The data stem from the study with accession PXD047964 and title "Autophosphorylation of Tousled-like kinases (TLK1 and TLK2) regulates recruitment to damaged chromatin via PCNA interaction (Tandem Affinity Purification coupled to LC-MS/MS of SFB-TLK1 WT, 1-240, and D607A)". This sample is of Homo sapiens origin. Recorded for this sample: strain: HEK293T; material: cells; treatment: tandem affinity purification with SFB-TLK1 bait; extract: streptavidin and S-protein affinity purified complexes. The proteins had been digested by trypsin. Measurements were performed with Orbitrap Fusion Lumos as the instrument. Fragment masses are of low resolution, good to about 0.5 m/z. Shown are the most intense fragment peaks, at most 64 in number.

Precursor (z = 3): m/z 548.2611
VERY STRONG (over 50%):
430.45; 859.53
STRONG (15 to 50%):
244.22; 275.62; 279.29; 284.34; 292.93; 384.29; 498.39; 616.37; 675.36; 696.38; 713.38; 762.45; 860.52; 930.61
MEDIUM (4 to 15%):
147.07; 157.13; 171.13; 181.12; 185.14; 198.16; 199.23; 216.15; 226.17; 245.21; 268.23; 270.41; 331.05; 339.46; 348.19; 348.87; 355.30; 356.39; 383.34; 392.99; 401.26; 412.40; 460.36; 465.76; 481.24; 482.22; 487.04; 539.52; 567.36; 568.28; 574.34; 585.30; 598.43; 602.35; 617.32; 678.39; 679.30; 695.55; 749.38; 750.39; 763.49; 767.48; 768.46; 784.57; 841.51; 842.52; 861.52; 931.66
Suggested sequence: PTANNSQAPSTNSEPK (confidence 99%)
PTMs: none; Mass error: +1.2 ppm; Share of listed intensity explained: 59%; Protein match: Serine/threonine-protein kinase tousled-like 1 (TLK1, Q9UKI8); Protein positions: 352-367; Taxon: Homo sapiens
Annotated peaks: 244.22: y2; 460.36: y4; 574.34: y5; 675.36: y6; 762.45: y7; 859.53: y8; 430.45: y8²⁺; 930.61: y9; 465.76: y9²⁺; 199.23: b2; 384.29: b4; 498.39: b5; 585.30: b6; 713.38: b7; 784.57: b8; 355.30: y3-H2O; 841.51: y8-H2O; 181.12: b2-H2O; 481.24: b5-NH3; 567.36: b6-H2O; 696.38: b7-NH3; 171.13: a2; 482.22: b5-NH3 13C; 763.49: y7 13C; 860.52: y8 13C; 931.66: y9 13C